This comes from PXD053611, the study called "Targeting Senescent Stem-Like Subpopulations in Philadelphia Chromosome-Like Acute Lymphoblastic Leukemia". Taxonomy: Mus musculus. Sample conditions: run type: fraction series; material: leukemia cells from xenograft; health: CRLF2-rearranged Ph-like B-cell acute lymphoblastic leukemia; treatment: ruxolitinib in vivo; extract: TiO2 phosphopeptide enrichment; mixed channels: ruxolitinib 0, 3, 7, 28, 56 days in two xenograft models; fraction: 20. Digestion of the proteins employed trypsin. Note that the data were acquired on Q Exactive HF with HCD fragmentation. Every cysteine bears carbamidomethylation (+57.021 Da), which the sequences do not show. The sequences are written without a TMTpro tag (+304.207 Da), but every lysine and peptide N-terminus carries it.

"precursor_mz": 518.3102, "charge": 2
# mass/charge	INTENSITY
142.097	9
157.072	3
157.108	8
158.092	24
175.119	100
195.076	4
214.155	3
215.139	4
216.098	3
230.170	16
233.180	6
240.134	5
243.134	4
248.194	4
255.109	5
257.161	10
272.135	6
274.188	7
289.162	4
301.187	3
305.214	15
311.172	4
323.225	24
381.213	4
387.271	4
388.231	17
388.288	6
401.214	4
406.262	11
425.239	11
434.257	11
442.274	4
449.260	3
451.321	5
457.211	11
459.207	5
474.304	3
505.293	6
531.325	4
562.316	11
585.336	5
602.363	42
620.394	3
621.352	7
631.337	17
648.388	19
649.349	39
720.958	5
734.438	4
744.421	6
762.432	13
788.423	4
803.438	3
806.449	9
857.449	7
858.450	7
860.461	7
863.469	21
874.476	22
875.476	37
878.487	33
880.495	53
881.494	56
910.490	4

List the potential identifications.
EAGSIVR
Confidence in the match: near certain

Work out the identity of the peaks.
  157.108 y1-18
  158.092 y1-17
  175.119 y1
  216.098 internal AGS
  257.161 y2-17
  274.188 y2
  305.214 whole tag
  387.271 y3
  406.262 a1
  434.257 b1
  474.304 y4
  505.293 b2
  531.325 y5
  562.316 b3
  585.336 y6-17
  602.363 y6
  621.352 a4
  631.337 b4-18
  649.349 b4
  734.438 a5
  744.421 b5-18
  762.432 b5

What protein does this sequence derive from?
Disks large homolog 2 (Dlg2, Q91XM9), residues 172 to 178 (not unique: other genes encoding it, 5).

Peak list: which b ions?
b1, b2, b3, b4 and b5.

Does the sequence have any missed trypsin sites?
No, none.